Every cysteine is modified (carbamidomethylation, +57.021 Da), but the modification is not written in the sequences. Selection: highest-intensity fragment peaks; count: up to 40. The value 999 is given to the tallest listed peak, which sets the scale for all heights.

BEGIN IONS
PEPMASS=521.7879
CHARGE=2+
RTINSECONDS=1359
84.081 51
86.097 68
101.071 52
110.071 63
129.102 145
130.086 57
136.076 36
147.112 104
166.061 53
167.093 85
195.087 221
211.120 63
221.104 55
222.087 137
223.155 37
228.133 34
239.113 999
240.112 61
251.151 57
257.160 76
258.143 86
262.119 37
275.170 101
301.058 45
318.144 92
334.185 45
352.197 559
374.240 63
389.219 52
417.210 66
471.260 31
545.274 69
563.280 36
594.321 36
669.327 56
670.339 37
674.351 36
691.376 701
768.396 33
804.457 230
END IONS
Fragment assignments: Imm-K-NH3 at 84.08, Imm-L/I at 86.10, Imm-Q at 101.07, Imm-H at 110.07, y1-H2O+ at 129.10, y1-NH3+ at 130.09, Imm-Y at 136.08, y1+ at 147.11, a2+ at 211.12, b2-H2O+ at 221.10, int HL-CO at 223.16, int VQ at 228.13, b2+ at 239.11, int HL at 251.15, y2-H2O+ at 257.16, y2-NH3+ at 258.14, y2+ at 275.17, int PGY at 318.14, b3-H2O+ at 334.19, b3+ at 352.20, y3+ at 374.24, int PGYV at 417.21, y8++ at 471.26, int PGYVQ at 545.27, y5+ at 594.32, b6+ at 669.33, y6-NH3+ at 674.35, y6+ at 691.38, b7+ at 768.40, y7+ at 804.46
Peptide candidates:
- THLPGYVQK | 99%
Formula: C48H75N13O13
Error: +0.5 ppm
Bond coverage: 7 of 8
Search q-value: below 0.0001
Protein: Peroxiredoxin-5 (100115662, A0A7M7H9Y3)
Protein's organism: Nasonia vitripennis
Neutral mass: 1041.561 Da

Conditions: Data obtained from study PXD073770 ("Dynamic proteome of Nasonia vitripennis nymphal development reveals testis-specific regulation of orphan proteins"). Organism of origin: Nasonia vitripennis. Peptides were produced with trypsin as the protease. The mass spectrometer used for acquisition was Q Exactive HF.